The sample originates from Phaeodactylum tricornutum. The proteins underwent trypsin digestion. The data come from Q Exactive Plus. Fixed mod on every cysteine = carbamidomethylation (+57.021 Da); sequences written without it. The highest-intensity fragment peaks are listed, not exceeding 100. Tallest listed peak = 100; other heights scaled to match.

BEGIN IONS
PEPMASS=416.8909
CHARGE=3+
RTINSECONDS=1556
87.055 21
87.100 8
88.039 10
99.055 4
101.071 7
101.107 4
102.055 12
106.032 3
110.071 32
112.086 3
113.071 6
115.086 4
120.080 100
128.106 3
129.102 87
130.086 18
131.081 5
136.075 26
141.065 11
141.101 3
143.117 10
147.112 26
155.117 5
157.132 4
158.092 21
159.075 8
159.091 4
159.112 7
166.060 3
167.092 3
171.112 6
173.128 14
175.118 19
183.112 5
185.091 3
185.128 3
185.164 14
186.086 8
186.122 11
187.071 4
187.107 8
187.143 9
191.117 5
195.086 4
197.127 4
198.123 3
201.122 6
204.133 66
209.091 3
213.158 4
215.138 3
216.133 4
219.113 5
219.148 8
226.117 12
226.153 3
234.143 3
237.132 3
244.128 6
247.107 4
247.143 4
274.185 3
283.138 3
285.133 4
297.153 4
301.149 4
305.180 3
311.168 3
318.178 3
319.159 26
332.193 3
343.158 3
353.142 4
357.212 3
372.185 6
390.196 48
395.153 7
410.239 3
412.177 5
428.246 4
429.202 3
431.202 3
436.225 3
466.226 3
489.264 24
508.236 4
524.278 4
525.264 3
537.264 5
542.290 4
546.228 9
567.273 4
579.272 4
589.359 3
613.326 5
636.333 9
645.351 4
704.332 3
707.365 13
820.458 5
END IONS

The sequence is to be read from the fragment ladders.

Precursor m/z 416.8909, charge 3+, neutral mass 1247.651 Da.

Stepping through the y ions from the C-terminus, beginning from water plus a proton (19.018):
y1 147.112: +128.094 = K
y2 204.133: +57.021 = G
y3 319.159: +115.026 = D
y4 390.196: +71.037 = A
y5 489.264: +99.068 = V
y6 636.333: +147.069 = F
y7 707.365: +71.032 = A
y8 820.458: +113.093 = L/I
Subtracting the last y ion from MH+: 428.20 = a gap of unknown composition

b series from the N-terminal end, starting value H+ (1.007):
b2 186.086: +185.079 = a mass that would fit A + N, or G + Q
b? 542.290: +356.204 = a gap of unknown composition
b? 613.326: +71.036 = A

b 186.086 plus y 820.458 differs from the neutral mass plus two protons by 243.12 = a mass that would fit D + K, or R + S

Combined: {185.079}{243.12}LAFVADGK. These steps give only the mass of each gap. Mass does not tell L from I, so L stands for either.

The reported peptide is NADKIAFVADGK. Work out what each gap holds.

Gap 185.079 -> NA (185.080)
Gap 243.12 -> DK (243.122)
Whole peptide: calculated 1247.651 Da, measured 1247.651.

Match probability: 0.99
Explained peaks: 147.112 (y1), 204.133 (y2), 319.159 (y3), 390.196 (y4), 489.264 (y5), 636.333 (y6), 707.365 (y7), 820.458 (y8), 186.086 (b2), 542.290 (b5), 613.326 (b6), 129.102 (y1-H2O), 130.086 (y1-NH3), 186.122 (y2-H2O), 187.107 (y2-NH3), 301.149 (y3-H2O), 372.185 (y4-H2O), 412.177 (b4-NH3), 524.278 (b5-H2O), 525.264 (b5-NH3), 87.055 (a1), 158.092 (a2), 143.117 (int(VA-CO)), 157.132 (int(IA-CO)), 159.075 (int(AD-CO)), 171.112 (int(VA)), 185.128 (int(IA)), 187.071 (int(AD)), 191.117 (int(AF-CO)), 216.133 (int(DK-CO)), 219.113 (int(AF)), 219.148 (int(FV-CO)), 244.128 (int(DK)), 247.143 (int(FV)), 318.178 (int(AFV)), 332.193 (int(IAF)), 343.158 (int(VADG)), 357.212 (int(DKI)), 428.246 (int(ADKI)), 88.039 (Imm-D), 101.107 (Imm-K), 120.080 (Imm-F)